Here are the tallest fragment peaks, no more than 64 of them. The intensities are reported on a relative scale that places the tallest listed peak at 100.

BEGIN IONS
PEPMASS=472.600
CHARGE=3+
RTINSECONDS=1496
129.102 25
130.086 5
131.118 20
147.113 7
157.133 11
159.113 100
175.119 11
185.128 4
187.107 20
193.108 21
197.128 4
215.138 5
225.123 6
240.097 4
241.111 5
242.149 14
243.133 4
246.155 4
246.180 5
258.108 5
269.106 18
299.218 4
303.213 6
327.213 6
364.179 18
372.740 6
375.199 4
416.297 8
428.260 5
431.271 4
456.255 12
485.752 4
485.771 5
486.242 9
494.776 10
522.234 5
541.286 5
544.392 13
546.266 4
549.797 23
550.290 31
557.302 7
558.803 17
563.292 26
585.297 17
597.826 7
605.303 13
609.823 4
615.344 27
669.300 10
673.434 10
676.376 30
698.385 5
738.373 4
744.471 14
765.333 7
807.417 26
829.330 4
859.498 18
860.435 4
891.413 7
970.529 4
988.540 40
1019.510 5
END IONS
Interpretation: SVLQEDAEKLRK - confident
Mods: none | Elemental formula: C60H106N18O21 | Monoisotopic mass: 1414.7780 Da | Organism: Homo sapiens | Measured neutral mass: 1414.778 Da | Residues the ladder does not order: S1-V2
Identified fragments: 129.102 [y(1)-H2O]; 130.086 [y(1)-NH3]; 147.113 [y(1)]; 159.113 [a(2)]; 187.107 [b(2)]; 240.097 [int(QE-H2O)]; 242.149 [int(LQ)]; 258.108 [int(QE)]; 303.213 [y(2)]; 372.740 [y(6) 2+]; 416.297 [y(3)]; 485.771 [y(8)-H2O 2+]; 494.776 [y(8) 2+]; 544.392 [y(4)]; 549.797 [y(9)-H2O 2+]; 550.290 [y(9)-NH3 2+]; 558.803 [y(9) 2+]; 615.344 [y(10) 2+]; 673.434 [y(5)]; 744.471 [y(6)]; 859.498 [y(7)]; 970.529 [y(8)-H2O]; 988.540 [y(8)]

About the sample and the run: Derived from Homo sapiens. Sample details: clinical group: histologically normal; time: fetal; material: heart; extract: basic reversed-phase peptide fractionation; method: basic reversed-phase fractionation, LTQ Orbitrap Elite; fraction: 06. Peptides were generated by digestion with trypsin. Acquired with HCD fragmentation.